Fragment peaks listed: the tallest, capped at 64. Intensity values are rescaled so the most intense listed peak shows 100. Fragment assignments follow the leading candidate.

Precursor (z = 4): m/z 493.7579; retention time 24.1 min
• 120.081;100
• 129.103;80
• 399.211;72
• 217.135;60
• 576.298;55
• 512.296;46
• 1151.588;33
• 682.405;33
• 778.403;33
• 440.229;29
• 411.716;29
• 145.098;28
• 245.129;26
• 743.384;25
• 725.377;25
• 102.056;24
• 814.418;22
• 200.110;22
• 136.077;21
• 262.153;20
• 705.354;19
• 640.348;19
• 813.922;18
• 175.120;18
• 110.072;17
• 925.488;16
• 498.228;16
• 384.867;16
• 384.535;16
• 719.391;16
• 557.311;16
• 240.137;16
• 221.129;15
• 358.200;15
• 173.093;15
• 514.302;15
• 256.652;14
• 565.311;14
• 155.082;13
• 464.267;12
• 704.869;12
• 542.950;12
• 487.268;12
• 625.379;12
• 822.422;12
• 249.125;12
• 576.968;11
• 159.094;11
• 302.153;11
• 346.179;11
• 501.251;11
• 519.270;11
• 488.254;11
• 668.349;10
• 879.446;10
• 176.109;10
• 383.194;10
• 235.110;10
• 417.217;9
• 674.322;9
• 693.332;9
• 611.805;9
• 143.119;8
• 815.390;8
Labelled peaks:
175.120: y1
262.153: y2
399.211: y3
200.110: y3++
512.296: y4
256.652: y4++
625.379: y5
682.405: y6
925.488: y8
1151.588: y10
576.298: y10++
384.535: y10+++
640.348: y11++
704.869: y12++
778.403: y13++
519.270: y13+++
813.922: y14++
542.950: y14+++
245.129: b2
346.179: b3
417.217: b4
693.332: b6
674.322: b12++
217.135: a2
145.098: int. TA-CO
155.082: int. TA-H2O
173.093: int. TA
221.129: int. FT-CO
249.125: int. FT
102.056: immonium E
110.072: immonium H
120.081: immonium F
384.867: y10+++ M+1
814.418: y14++ M+1
Ranking:
#1 PFTAFEKPENEGLIHSR | 0.99
Elemental formula: C89H134N24O27 | Calculated monoisotopic mass: 1970.9850 Da | Error: +8.8 ppm | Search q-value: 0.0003 | Protein match: succinate dehydrogenase (C3Y92_04765, A0A4P6HHJ3) | Protein positions: 123-139 | Order taken from the database: P1-F2, P8-E9, N10-E11

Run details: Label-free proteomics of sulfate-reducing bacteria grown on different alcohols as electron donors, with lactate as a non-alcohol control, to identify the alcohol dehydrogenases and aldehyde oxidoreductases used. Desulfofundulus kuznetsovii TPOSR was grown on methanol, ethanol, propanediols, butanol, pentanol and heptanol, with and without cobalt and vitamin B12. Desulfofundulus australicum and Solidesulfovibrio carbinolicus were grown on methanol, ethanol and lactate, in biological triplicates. The digest was prepared with trypsin. Fragmentation: HCD; instrument: Orbitrap Exploris 480.